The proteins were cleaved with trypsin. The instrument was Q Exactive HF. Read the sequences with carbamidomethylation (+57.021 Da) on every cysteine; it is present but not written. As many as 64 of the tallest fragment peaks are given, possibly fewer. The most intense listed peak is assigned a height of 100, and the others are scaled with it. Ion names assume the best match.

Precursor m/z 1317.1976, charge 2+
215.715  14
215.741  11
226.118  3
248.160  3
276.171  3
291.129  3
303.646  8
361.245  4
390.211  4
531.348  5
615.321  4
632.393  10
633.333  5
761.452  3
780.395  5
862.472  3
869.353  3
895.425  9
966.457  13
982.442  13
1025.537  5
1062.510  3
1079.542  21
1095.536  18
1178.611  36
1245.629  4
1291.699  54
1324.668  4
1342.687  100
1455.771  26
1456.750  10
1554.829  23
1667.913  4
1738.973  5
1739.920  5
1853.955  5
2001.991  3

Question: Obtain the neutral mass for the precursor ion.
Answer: 2632.381 Da; that is (m/z − 1.00728) times 2.

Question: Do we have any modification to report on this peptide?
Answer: No modification to report.

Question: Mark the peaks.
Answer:
248.160  y2
361.245  y3
531.348  y5
632.393  y6
761.452  y7
862.472  y8
1025.537  y9
1245.629  y11
1342.687  y12
1455.771  y13
1554.829  y14
1667.913  y15
1738.973  y16
1853.955  y17
276.171  b2
390.211  b3
633.333  b5
780.395  b6
895.425  b7
966.457  b8
1079.542  b9
1178.611  b10
1291.699  b11
2001.991  b17
1324.668  y12-H2O
615.321  b5-H2O
1062.510  b9-NH3

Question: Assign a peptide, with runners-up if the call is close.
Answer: FKNKDFDAIVIPGYYTETGLITK
P(correct): 99%

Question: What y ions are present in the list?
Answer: y2, y3, y5, y6, y7, y8, y9, y11, y12, y13, y14, y15, y16 and y17.

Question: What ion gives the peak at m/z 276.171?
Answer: At m/z 276.171 the ion is b2, which denotes the first 2 residues (FK), charge 1+.

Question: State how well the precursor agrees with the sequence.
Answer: The calculated value is m/z 1317.1967, and the resulting error is +0.7 ppm.

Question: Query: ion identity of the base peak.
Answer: m/z 1342.687 corresponds to y12, i.e. the last 12 residues (PGYYTETGLITK), charge 1+.